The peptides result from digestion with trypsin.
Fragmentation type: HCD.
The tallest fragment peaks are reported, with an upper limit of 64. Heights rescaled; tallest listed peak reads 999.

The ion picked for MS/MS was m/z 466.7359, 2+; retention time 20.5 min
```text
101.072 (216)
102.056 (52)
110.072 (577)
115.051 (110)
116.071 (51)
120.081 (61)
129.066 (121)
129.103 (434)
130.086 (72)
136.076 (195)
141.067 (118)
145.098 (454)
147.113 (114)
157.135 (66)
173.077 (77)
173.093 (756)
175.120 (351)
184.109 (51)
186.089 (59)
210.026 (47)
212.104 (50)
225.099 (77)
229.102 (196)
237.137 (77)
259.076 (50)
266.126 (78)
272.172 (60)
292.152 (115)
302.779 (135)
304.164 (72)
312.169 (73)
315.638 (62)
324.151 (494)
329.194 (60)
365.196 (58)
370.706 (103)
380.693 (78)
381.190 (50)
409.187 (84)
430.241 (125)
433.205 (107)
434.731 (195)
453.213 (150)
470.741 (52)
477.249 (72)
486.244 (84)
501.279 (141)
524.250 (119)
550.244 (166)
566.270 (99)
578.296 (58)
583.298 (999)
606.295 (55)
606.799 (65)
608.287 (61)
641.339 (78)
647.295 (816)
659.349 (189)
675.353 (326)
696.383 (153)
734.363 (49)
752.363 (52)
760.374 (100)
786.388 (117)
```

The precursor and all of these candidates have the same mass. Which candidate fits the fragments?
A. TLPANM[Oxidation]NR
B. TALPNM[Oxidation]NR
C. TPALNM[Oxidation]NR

Answer: B
b and y ions with a match: 2 for A, 7 for B and 3 for C.

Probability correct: 95%
Fragment assignments:
175.12  y(1)
550.24  y(4)
647.30  y(5)
324.15  y(5)²⁺
760.37  y(6)
380.69  y(6)²⁺
173.09  b(2)
486.24  y(4)-CH4SO
583.30  y(5)-CH4SO
292.15  y(5)-CH4SO²⁺
315.64  y(5)-NH3²⁺
696.38  y(6)-CH4SO
145.10  a(2)